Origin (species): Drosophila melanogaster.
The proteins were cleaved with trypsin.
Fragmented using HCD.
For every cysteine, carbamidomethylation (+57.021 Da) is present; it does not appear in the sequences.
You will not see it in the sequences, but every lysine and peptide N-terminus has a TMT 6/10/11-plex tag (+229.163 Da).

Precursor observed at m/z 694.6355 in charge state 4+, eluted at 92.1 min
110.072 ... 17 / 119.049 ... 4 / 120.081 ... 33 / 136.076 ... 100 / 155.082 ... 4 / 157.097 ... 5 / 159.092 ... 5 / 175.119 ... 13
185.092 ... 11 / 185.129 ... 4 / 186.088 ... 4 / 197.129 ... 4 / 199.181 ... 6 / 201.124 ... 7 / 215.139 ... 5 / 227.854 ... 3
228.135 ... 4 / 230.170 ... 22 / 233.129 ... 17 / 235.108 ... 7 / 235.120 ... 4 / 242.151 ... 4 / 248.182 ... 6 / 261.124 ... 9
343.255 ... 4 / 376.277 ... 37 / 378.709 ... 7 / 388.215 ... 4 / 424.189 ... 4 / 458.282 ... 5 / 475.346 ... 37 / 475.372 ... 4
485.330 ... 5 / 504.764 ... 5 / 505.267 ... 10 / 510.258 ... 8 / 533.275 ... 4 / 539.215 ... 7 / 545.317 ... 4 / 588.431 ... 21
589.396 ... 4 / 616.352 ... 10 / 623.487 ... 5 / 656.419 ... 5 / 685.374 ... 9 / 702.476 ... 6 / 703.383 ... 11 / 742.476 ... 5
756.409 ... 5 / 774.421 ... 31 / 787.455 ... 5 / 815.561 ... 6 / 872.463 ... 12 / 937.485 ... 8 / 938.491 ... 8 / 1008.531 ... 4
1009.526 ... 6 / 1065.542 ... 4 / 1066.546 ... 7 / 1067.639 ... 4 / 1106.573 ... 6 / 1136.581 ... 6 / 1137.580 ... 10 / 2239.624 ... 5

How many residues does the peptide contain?
Its length is 22 residues.

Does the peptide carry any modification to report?
No modifications to list.

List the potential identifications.
- LDSASAYAGAIISPYYDSLLVK (very strong)

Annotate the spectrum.
- y1 +K, 376.277
- y2 +V, 475.346
- y3 +L, 588.431
- b1 +L, 343.255
- b2 +D, 458.282
- b3 +S, 545.317
- b4 +A, 616.352
- b5 +S, 703.383
- b6 +A, 774.421
- b7 +Y, 937.485
- b8 +A, 1008.531
- b9 +G, 1065.542
- b10 +A, 1136.581
- b5-H2O, 685.374
- b6-H2O, 756.409
- SP-CO internal, 157.097
- SP internal, 185.092
- AI internal, 185.129
- IS internal, 201.124
- PY-CO internal, 233.129
- AY internal, 235.108
- GAI internal, 242.151
- PY internal, 261.124
- PYY internal, 424.189
- PYYD internal, 539.215
- imm(Y), 136.076
- tag ion, 230.170
- b7 isotope, 938.491

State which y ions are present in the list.
y1, y2 and y3.

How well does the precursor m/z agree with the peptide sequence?
The deviation from the calculated m/z of 694.6360 is -0.7 ppm.

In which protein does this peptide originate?
Pyruvate carboxylase (Pcb, Q0E9E2), residues 409 to 430.

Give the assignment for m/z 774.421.
m/z 774.421 is b6: the first 6 residues (LDSASA), charge 1+.